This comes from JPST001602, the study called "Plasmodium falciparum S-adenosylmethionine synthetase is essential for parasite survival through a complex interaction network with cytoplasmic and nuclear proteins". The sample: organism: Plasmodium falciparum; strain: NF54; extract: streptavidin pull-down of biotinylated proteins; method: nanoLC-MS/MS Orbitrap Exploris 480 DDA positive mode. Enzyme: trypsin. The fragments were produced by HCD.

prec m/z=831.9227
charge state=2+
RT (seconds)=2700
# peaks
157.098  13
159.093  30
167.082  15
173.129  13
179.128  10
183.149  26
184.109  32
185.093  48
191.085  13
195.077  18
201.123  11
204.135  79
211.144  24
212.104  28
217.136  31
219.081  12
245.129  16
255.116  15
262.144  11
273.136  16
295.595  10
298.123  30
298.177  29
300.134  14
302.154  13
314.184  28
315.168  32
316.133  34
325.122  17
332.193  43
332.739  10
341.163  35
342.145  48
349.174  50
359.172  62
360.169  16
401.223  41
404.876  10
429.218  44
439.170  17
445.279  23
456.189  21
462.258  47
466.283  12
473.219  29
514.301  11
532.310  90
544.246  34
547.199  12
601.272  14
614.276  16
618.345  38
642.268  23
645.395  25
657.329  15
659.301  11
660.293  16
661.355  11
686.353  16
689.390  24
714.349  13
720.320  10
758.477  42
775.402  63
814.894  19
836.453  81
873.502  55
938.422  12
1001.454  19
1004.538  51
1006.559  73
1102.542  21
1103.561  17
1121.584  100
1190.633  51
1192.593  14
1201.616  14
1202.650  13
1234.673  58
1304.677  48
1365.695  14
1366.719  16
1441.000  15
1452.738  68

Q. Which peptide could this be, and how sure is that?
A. NPFNWMDLISLQGK
Probability correct: 99%
Also possible: nothing close

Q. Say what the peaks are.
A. 159.093 Imm-W | 184.109 a2+ | 195.077 b2-NH3+ | 204.135 y2+ | 212.104 b2+ | 314.184 y3-H2O+ | 315.168 y3-NH3+ | 332.193 y3+ | 341.163 b3-H2O+ | 342.145 b3-NH3+ | 359.172 b3+ | 445.279 y4+ | 456.189 b4-NH3+ | 473.219 b4+ | 514.301 y5-H2O+ | 532.310 y5+ | 547.199 int. NWMD | 642.268 b5-NH3+ | 645.395 y6+ | 659.301 b5+ | 758.477 y7+ | 873.502 y8+ | 1004.538 y9+ | 1190.633 y10+ | 1304.677 y11+
Probable second peptide in the scan: IPSMLDGIFAGVISDK (2+, m/z 831.95): 211.144 b2+ | 298.177 b3+ | 349.174 y3+ | 429.218 b4+ | 462.258 y4+ | 618.345 y6+ | 657.329 b6+ | 689.390 y7+ | 714.349 b7+ | 836.453 y8+ | 1006.559 y10+ | 1121.584 y11+ | 1234.673 y12+ | 1452.738 y14+